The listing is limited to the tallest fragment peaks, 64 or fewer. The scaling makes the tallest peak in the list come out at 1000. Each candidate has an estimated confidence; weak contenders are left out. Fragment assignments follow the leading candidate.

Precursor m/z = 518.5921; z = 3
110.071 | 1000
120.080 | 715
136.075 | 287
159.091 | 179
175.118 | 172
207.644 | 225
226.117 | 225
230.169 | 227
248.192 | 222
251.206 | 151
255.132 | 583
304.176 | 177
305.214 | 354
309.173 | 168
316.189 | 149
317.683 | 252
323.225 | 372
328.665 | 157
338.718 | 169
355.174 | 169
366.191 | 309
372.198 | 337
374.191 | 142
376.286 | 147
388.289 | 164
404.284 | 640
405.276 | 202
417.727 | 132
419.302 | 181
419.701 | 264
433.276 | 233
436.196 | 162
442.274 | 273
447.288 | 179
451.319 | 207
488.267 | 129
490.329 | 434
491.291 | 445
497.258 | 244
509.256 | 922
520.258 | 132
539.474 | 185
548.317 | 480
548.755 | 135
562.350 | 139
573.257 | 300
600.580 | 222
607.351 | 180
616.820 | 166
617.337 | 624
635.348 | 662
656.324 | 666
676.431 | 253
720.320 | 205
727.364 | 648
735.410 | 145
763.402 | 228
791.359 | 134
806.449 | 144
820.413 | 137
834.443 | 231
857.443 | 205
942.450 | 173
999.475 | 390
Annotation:
  175.118 y1 +R
  436.196 y3 +NM(ox)
  573.257 y4 +H
  720.320 y5 +F
  791.359 y6 +A
  491.291 b1 +(tmtpro)-W
  548.317 b2 +G
  635.348 b3 +S
  763.402 b4 +Q
  834.443 b5 +A
  616.820 b8²⁺ +FHN
  372.198 y3-CH4SO
  509.256 y4-CH4SO
  656.324 y5-CH4SO
  727.364 y6-CH4SO
  942.450 y8-CH4SO
  999.475 y9-CH4SO
  617.337 b3-H2O
  607.351 a3
  735.410 a4
  806.449 a5
  497.258 precursor-CH4SO³⁺
  110.071 immonium H
  120.080 immonium F
  159.091 immonium W
  305.214 whole tag
Putative IDs:
1) (tmtpro)-WGSQAFHNM(ox)R: almost certain
Mods: a TMTpro tag on the N-terminus and oxidation on M9 | Monoisotopic mass: 1552.7530 Da | Mass error: +1.0 ppm | Intensity explained: 54% | Cleavages seen: 9 of 9 | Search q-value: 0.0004 | Source protein: Cytoplasmic aconitate hydratase (ACO1, P21399) | Precursor neutral mass: 1552.754 Da | Residues whose order the peaks leave open: none

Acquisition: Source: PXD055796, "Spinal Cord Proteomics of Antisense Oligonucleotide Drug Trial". Sample from Homo sapiens. Sample details: run type: fraction series; material: spinal cord tissue; extract: high-pH reversed-phase peptide fraction; fraction: 05. Digest: trypsin. Instrument: Orbitrap Astral; fragmentation: HCD.